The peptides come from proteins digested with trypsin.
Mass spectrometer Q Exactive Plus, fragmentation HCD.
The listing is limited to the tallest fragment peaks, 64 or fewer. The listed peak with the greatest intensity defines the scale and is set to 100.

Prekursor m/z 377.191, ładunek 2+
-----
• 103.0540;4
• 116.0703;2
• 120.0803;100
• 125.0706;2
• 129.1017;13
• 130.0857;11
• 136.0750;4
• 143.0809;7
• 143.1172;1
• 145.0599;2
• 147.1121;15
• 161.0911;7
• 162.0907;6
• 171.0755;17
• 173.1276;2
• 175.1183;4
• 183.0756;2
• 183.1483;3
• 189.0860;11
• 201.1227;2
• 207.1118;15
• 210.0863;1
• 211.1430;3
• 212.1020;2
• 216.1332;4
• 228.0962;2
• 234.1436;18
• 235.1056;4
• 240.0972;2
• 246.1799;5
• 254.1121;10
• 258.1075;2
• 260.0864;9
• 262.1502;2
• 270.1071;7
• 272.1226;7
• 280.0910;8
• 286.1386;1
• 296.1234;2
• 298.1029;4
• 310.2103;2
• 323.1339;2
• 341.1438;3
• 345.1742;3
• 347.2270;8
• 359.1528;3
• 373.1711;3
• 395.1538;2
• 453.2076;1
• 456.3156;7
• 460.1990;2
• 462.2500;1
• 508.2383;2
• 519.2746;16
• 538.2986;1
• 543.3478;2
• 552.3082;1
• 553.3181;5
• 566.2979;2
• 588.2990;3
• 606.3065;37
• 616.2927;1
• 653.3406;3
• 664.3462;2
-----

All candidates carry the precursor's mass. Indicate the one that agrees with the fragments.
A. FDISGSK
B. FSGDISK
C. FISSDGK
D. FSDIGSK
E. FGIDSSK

B, peptide FSGDISK. For the b and y ions, the match counts are 3 for A, 7 for B, 2 for C, 5 for D and 3 for E.

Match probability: 0.99
Assigned peaks:
ion	m/z
y1	147.11
y2	234.14
y3	347.23
y4	462.25
y5	519.27
y6	606.31
b2	235.11
y1-H2O	129.10
y1-NH3	130.09
y2-H2O	216.13
y6-H2O	588.30
a2	207.11
internal SG	145.06
internal IS-CO	173.13
internal IS	201.12
internal SGD	260.09
internal GDI	286.14
internal SGDI	373.17
immonium F	120.08